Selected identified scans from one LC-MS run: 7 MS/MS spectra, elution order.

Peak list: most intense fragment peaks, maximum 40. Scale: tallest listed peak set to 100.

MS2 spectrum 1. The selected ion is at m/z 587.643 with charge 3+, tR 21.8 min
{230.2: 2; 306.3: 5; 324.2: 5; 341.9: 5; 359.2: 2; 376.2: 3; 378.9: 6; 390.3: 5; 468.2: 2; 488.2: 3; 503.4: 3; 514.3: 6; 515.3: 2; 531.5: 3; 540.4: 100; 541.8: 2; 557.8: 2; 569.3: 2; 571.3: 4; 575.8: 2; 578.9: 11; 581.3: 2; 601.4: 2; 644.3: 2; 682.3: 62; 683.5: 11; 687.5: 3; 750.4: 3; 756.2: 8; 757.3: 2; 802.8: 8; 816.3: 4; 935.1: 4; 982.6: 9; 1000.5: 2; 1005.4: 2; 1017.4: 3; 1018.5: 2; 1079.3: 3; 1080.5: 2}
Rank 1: (tmt)-GLGGPAPPEPDSGPQR (prob. 0.90)
Formula: C73[13C]4H122N21[15N]O25
Theoretical neutral mass: 1759.9056 Da
Share of listed intensity explained: 68%
Protein's organism: Homo sapiens
Observed mass: 1759.907 Da
Marked peaks: [(503.4, "b9^2"), (514.3, "b4"), (515.3, "b4 13C"), (540.4, "y10^2"), (575.8, "y11^2"), (682.3, "b6"), (683.5, "b6 13C"), (756.2, "y7"), (757.3, "y7 13C"), (982.6, "y9"), (1005.4, "b9"), (1079.3, "y10"), (1080.5, "y10 13C")]

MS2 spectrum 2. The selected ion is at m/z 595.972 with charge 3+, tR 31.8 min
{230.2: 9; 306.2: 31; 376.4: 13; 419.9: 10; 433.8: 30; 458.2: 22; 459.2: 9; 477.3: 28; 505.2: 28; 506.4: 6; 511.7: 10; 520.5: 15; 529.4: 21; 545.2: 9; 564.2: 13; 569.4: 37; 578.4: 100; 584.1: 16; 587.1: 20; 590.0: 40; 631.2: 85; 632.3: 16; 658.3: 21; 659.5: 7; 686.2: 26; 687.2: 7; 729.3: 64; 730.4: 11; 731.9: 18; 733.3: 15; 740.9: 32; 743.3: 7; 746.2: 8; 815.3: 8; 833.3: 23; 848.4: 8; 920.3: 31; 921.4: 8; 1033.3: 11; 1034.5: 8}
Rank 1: (tmt)-DSLLAHSSDPVEMR (prob. 0.99)
Formula: C72[13C]4H125N20[15N]O26S
Theoretical neutral mass: 1784.8930 Da
Share of listed intensity explained: 72%
Protein's organism: Homo sapiens
Observed mass: 1784.894 Da
Marked peaks: [(306.2, "y2"), (433.8, "b6^2"), (477.3, "b7^2"), (511.7, "b8-18^2"), (529.4, "y9^2"), (545.2, "b3"), (569.4, "b9-18^2"), (578.4, "b9^2"), (590.0, "parent-18^3"), (631.2, "y5"), (632.3, "y5 13C"), (658.3, "b4"), (659.5, "b4 13C"), (729.3, "b5"), (730.4, "b5 13C"), (731.9, "b12-18^2"), (740.9, "b12^2"), (746.2, "y6"), (833.3, "y7"), (848.4, "b6-18"), (920.3, "y8"), (921.4, "y8 13C")]

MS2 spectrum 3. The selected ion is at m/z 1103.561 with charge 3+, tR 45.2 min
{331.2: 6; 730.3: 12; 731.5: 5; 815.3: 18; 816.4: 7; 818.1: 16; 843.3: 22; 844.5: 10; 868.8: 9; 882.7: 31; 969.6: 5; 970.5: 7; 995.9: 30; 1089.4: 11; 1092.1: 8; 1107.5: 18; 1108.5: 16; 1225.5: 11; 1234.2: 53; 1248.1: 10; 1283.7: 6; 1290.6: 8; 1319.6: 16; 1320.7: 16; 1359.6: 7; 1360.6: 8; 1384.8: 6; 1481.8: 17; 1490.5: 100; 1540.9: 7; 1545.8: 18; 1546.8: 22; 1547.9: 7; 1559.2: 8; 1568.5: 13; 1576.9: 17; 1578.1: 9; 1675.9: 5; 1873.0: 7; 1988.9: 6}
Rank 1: (tmt)-TPNSTLPPAGRPSEEPEPDYEAIQTLNR (prob. 0.90)
Formula: C140[13C]4H227N38[15N]O50
Theoretical neutral mass: 3307.6524 Da
Share of listed intensity explained: 43%
Protein's organism: Homo sapiens
Observed mass: 3307.661 Da
Marked peaks: [(331.2, "b1"), (730.3, "b5"), (731.5, "b5 13C"), (815.3, "y7"), (816.4, "y7 13C"), (818.1, "b14^2"), (843.3, "b6"), (844.5, "b6 13C"), (882.7, "b15^2"), (995.9, "b17^2"), (1092.1, "y19-18^2"), (1107.5, "y9"), (1248.1, "b21^2"), (1290.6, "y23^2"), (1319.6, "y11"), (1320.7, "y11 13C"), (1545.8, "y13"), (1559.2, "b27-17^2 or b27-18^2")]

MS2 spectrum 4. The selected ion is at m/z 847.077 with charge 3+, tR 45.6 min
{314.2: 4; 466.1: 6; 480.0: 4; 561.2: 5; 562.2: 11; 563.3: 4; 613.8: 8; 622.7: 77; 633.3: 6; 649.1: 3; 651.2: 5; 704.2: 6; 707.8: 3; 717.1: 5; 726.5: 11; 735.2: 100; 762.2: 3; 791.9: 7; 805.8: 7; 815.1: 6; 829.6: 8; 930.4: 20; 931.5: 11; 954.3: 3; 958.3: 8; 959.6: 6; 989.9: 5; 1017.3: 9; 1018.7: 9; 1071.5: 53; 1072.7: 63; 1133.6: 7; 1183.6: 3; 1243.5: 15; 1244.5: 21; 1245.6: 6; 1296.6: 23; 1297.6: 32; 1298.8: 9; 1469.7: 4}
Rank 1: (tmt)-LPNC(cam)EDLPQPESPEAANC(cam)IR (prob. 0.90)
Formula: C103[13C]4H172N29[15N]O37S2
Theoretical neutral mass: 2538.2046 Da
Share of listed intensity explained: 61%
Protein's organism: Homo sapiens
Observed mass: 2538.209 Da
Marked peaks: [(562.2, "y4"), (563.3, "y4 13C"), (622.7, "y11^2"), (633.3, "y5"), (704.2, "y6"), (726.5, "y13-17^2"), (735.2, "y13^2"), (805.8, "b12^2"), (930.4, "y8"), (931.5, "y8 13C"), (958.3, "b6"), (989.9, "b16^2"), (1017.3, "y9"), (1071.5, "b7"), (1243.5, "y11"), (1296.6, "b9")]

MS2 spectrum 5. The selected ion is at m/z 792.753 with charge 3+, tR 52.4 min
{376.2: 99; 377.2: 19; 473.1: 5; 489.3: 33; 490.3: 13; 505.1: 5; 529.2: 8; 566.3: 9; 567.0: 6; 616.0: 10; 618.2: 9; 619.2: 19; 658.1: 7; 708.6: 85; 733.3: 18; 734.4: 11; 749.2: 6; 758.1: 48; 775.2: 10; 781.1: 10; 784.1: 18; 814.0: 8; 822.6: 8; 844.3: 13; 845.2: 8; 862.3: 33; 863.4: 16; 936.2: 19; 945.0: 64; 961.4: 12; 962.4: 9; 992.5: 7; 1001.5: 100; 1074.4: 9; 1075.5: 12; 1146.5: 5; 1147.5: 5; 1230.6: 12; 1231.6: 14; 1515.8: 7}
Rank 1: (tmt)-FQNPQTEGVNAVEDEIK(tmt) (prob. 0.99)
Formula: C98[13C]8H168N24[15N]2O35
Theoretical neutral mass: 2375.2374 Da
Share of listed intensity explained: 75%
Protein's organism: Homo sapiens
Observed mass: 2375.237 Da
Marked peaks: [(376.2, "y1"), (473.1, "b6^2"), (489.3, "y2"), (490.3, "y2 13C"), (505.1, "b2"), (566.3, "b8^2"), (616.0, "b9^2"), (618.2, "y3"), (619.2, "b3"), (708.6, "b11^2"), (733.3, "y4"), (734.4, "y4 13C"), (758.1, "b12^2"), (844.3, "b5"), (845.2, "b5 13C"), (862.3, "y5"), (863.4, "y5 13C"), (936.2, "y15^2 or b15-17^2"), (961.4, "y6"), (962.4, "y6 13C"), (1001.5, "b16^2"), (1074.4, "b7"), (1146.5, "y8"), (1230.6, "b9"), (1515.8, "y12-17")]

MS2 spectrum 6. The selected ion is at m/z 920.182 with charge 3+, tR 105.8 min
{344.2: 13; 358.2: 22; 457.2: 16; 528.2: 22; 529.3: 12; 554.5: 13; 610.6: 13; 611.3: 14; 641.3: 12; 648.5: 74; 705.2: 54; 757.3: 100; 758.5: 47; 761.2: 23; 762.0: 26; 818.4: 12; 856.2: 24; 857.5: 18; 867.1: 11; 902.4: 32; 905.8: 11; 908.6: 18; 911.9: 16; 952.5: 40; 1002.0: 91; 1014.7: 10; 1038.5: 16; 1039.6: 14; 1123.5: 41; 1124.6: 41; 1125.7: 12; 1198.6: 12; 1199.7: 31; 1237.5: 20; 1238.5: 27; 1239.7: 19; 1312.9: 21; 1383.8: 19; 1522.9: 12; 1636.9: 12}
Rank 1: (tmt)-QPPGGC(cam)VLSLGLLNPVAVPLDWAR (prob. 0.90)
Formula: C123[13C]4H205N32[15N]O33S
Theoretical neutral mass: 2757.5203 Da
Share of listed intensity explained: 61%
Protein's organism: Homo sapiens
Observed mass: 2757.524 Da
Marked peaks: [(358.2, "b1"), (648.5, "b11^2"), (705.2, "b12^2"), (757.3, "y6"), (758.5, "y6 13C"), (761.2, "y14^2 or b13^2"), (818.4, "b14^2"), (856.2, "y7"), (867.1, "b15^2"), (908.6, "y17-18^2"), (952.5, "b17^2"), (1002.0, "b18^2"), (1038.5, "b8"), (1123.5, "y10"), (1237.5, "y11"), (1238.5, "b10"), (1239.7, "b10 13C")]

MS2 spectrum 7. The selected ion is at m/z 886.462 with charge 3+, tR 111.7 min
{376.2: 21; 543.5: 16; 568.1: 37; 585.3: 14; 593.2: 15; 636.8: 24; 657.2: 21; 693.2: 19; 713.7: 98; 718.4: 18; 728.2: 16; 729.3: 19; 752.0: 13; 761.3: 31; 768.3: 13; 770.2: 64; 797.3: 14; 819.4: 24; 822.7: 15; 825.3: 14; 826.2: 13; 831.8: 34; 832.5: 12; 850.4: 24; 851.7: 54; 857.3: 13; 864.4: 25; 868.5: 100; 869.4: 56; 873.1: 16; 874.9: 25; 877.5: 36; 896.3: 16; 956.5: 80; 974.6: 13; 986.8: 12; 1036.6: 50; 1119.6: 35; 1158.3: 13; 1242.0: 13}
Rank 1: (tmt)-FPLMTPQDLINYVQTVDFMR (prob. 0.90)
Formula: C119[13C]4H190N27[15N]O33S2
Theoretical neutral mass: 2656.3596 Da
Share of listed intensity explained: 19%
Protein's organism: Homo sapiens
Observed mass: 2656.364 Da
Marked peaks: [(568.1, "y4"), (636.8, "y10^2"), (693.2, "y11^2 or b10^2"), (718.4, "b4"), (768.3, "y6"), (819.4, "b5"), (831.8, "b12^2"), (896.3, "y7"), (986.8, "b15-18^2"), (1158.3, "y9"), (1242.0, "b19^2")]

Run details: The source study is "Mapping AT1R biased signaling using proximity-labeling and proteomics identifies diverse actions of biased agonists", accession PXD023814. Source species: Homo sapiens. Recorded for this sample: material: cells (streptavidin-enriched proximity-labeled proteins); genotype: doxycycline-inducible AT1R-APEX overexpression; extract: biotin-streptavidin enrichment; method: TMT multiplexed labeling, Orbitrap. Enzyme: trypsin. How were the ions fragmented? By CID. MS2 resolution: low (0.5 m/z tolerance).